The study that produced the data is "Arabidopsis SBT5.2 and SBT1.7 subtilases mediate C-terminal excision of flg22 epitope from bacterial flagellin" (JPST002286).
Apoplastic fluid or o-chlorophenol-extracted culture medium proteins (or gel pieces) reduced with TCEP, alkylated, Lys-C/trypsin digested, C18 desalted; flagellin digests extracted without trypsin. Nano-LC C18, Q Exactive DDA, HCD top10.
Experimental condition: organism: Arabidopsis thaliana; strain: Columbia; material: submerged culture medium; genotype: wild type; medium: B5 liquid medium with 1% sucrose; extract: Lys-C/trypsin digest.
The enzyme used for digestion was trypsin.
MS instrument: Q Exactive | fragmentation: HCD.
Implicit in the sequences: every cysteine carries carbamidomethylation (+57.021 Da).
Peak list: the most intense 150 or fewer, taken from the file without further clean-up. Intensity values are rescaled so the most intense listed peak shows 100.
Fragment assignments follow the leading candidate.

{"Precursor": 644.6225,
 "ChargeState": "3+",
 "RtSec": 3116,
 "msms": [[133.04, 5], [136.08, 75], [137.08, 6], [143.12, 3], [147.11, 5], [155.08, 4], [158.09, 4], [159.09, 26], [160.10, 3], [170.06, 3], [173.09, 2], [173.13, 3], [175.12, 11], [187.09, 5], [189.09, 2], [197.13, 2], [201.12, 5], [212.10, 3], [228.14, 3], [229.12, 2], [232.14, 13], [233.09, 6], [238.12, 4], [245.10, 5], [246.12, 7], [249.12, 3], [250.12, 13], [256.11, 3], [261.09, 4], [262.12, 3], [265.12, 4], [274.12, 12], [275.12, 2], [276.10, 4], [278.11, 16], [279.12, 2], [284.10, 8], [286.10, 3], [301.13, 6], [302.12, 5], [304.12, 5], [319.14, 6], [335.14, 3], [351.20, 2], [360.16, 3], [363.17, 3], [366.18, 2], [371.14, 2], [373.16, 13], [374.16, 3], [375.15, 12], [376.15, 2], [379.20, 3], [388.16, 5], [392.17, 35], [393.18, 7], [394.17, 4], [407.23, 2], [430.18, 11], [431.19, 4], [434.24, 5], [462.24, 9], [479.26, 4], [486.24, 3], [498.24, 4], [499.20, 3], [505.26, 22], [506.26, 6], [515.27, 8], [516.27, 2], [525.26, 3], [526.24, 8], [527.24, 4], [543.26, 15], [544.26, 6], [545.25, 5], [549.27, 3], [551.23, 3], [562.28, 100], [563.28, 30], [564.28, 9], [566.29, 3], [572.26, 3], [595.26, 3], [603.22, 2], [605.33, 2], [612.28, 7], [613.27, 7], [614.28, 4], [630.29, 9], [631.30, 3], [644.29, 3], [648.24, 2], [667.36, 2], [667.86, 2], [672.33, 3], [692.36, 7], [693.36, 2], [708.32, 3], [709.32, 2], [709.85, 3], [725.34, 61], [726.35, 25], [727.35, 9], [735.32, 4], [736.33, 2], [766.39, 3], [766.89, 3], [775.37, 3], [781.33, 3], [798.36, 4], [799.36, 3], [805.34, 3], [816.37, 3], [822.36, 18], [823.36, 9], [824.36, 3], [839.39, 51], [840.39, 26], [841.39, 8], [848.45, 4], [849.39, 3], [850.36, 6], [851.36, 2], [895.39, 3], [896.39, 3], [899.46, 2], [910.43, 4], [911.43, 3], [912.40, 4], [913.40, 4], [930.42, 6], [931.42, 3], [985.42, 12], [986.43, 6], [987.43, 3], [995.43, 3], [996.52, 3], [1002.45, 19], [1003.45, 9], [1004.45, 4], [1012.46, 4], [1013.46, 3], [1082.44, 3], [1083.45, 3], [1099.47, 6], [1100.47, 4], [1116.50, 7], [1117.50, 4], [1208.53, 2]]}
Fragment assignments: 175.12 y1, 232.14 y2, 392.17 y3, 505.26 y4, 562.28 y5, 725.34 y6, 363.17 y6^2, 839.39 y7, 1002.45 y8, 1116.50 y9, 155.08 b2, 302.12 b3, 430.18 b4, 543.26 b5, 630.29 b6, 816.37 b7, 930.42 b8, 158.09 y1-NH3, 375.15 y3-NH3, 545.25 y5-NH3, 708.32 y6-NH3, 822.36 y7-NH3, 985.42 y8-NH3, 1099.47 y9-NH3, 238.12 b3-CH4SO, 366.18 b4-CH4SO, 479.26 b5-CH4SO, 526.24 b5-NH3, 566.29 b6-CH4SO, 612.28 b6-H2O, 613.27 b6-NH3, 798.36 b7-H2O, 912.40 b8-H2O, 913.40 b8-NH3, 515.27 a5, 173.13 internal LS-CO, 201.12 internal LS, 245.10 internal PM[+15.9949], 246.12 internal SW-CO, 250.12 internal NY-CO, 256.11 internal SW-H2O, 274.12 internal SW, 276.10 internal M[+15.9949]Q, 278.11 internal NY, 301.13 internal WN, 335.14 internal NYG, 373.16 internal PM[+15.9949]Q, 388.16 internal SWN, 486.24 internal PM[+15.9949]QL, 551.23 internal SWNY, 133.04 imm. C(cam), 136.08 imm. Y, 159.09 imm. W, 137.08 imm. Y M+1, 160.10 imm. W M+1, 275.12 internal SW M+1, 279.12 internal NY M+1, 374.16 internal PM[+15.9949]Q M+1, 376.15 y3-NH3 M+1, 393.18 y3 M+1, 506.26 y4 M+1, 516.27 a5 M+1, 527.24 b5-NH3 M+1, 544.26 b5 M+1, 563.28 y5 M+1, 564.28 y5 M+2, 614.28 b6-NH3 M+1, 631.30 b6 M+1, 709.32 y6-NH3 M+1, 726.35 y6 M+1, 727.35 y6 M+2, 823.36 y7-NH3 M+1, 824.36 y7-NH3 M+2, 840.39 y7 M+1, 841.39 y7 M+2, 931.42 b8 M+1, 986.43 y8-NH3 M+1, 987.43 y8-NH3 M+2, 1003.45 y8 M+1, 1004.45 y8 M+2, 1100.47 y9-NH3 M+1, 1117.50 y9 M+1
Suggested sequence: GPM[+15.9949]QLSWNYNYGLCGR, 0.99
Theoretical neutral mass: 1930.8454 Da; Precursor mass error: +0.1 ppm; Intensity explained: 80%; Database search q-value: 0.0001